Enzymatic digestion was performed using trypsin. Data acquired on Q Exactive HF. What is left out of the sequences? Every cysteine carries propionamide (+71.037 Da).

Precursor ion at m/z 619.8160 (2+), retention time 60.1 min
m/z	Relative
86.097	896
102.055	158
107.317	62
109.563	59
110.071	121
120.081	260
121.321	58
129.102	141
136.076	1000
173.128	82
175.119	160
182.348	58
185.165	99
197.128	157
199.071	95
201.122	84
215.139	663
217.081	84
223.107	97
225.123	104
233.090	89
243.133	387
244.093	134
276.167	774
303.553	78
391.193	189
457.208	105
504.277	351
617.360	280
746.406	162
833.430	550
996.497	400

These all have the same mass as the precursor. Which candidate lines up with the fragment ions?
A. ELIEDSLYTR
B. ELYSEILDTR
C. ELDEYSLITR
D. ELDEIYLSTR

B, that is, ELYSEILDTR. Count of matched b and y ions: 4 for A, 9 for B, 4 for C and 4 for D.

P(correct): 0.99
Peaks accounted for: 175.119 -> y1+, 276.167 -> y2+, 391.193 -> y3+, 504.277 -> y4+, 617.360 -> y5+, 746.406 -> y6+, 833.430 -> y7+, 996.497 -> y8+, 243.133 -> b2+, 225.123 -> b2-H2O+, 102.055 -> a1+, 215.139 -> a2+, 199.071 -> int. SE-H2O, 217.081 -> int. SE, 86.097 -> immonium L/I, 136.076 -> immonium Y